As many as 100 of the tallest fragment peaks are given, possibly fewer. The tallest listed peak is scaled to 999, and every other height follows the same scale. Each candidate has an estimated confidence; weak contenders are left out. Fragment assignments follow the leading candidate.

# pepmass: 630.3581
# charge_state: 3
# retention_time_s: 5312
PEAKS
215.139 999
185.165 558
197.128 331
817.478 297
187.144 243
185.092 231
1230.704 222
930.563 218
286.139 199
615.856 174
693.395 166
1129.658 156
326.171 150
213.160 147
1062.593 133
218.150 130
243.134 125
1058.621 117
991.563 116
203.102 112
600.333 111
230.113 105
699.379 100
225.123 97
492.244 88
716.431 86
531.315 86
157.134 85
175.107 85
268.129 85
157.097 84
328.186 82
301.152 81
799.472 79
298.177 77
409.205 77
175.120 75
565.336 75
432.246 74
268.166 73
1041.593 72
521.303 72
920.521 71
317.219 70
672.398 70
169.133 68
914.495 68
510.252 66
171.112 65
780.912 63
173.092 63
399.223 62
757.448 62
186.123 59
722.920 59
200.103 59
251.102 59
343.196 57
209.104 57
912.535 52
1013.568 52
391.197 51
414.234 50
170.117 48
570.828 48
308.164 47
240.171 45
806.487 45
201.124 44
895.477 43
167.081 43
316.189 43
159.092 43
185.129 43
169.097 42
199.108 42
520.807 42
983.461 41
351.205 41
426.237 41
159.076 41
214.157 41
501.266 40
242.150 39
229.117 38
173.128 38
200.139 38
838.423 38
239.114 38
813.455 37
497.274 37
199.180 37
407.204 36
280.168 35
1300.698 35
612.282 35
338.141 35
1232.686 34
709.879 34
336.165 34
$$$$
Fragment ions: 218.150 is y2 | 317.219 is y3 | 432.246 is y4 | 531.315 is y5 | 716.431 is y6 | 817.478 is y7 | 930.563 is y8 | 1058.621 is y9 | 1129.658 is y10 | 565.336 is y10^2 | 1230.704 is y11 | 615.856 is y11^2 | 672.398 is y12^2 | 722.920 is y13^2 | 243.134 is b2 | 200.139 is y2-H2O | 201.124 is y2-NH3 | 414.234 is y4-H2O | 799.472 is y7-H2O | 1041.593 is y9-NH3 | 520.807 is y9-H2O^2 | 521.303 is y9-NH3^2 | 225.123 is b2-H2O | 326.171 is b3-H2O | 215.139 is a2 | 316.189 is a3 | 286.139 is DVA internal | 301.152 is TAQ internal | 343.196 is QIT internal | 501.266 is TK[Carbamidomethyl]VD internal
Proposed peptide: EITTTITAQITK[Carbamidomethyl]VDVAK 90%
Modifications: carbamidomethylation on K12
Formula: C82H145N21O29
Cleavages seen: 13 of 16
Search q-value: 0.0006
From protein: Copper-binding protein (Rmet_0422, Q1LRB8)
Measured neutral mass: 1888.052 Da

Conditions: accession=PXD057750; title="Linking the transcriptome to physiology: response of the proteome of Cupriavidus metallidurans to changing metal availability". The material is from Cupriavidus metallidurans CH34. Recorded for this sample: medium: Tris-buffered mineral salt medium with sodium gluconate. Proteins were digested with trypsin. The instrument was Orbitrap Exploris 480, and the fragmentation method was HCD.